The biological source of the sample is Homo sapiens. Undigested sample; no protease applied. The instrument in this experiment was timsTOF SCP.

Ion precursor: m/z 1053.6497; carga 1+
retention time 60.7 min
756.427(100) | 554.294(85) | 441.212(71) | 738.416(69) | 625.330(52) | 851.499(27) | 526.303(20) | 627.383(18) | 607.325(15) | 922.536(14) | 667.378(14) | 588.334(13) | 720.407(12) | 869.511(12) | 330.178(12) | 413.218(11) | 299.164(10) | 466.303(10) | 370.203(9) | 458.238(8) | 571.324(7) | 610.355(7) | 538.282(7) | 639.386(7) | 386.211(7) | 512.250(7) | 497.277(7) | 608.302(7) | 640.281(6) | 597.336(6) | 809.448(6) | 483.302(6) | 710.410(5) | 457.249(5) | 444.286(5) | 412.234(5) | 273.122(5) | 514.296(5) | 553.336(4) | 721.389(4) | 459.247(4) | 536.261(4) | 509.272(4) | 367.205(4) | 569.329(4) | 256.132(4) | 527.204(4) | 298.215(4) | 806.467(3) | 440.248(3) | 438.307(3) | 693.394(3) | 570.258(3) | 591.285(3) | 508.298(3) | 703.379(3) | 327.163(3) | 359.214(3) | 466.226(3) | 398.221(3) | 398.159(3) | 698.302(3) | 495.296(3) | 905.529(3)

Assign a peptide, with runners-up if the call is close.
ALLPASGQIAL (very high, 99%)

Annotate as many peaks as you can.
756.427 [y8+], 554.294 [int(PASGQI)], 441.212 [int(PASGQ)], 738.416 [b8+], 851.499 [b9+], 922.536 [b10+], 588.334 [y6+], 720.407 [b8-H2O+], 869.511 [y9+], 466.303 [b5+], 370.203 [int(GQIA)], 610.355 [b7+], 444.286 [y4+], 273.122 [int(SGQ)], 553.336 [b6+], 721.389 [b8-NH3+], 256.132 [int(PAS)], 298.215 [b3+], 438.307 [a5+]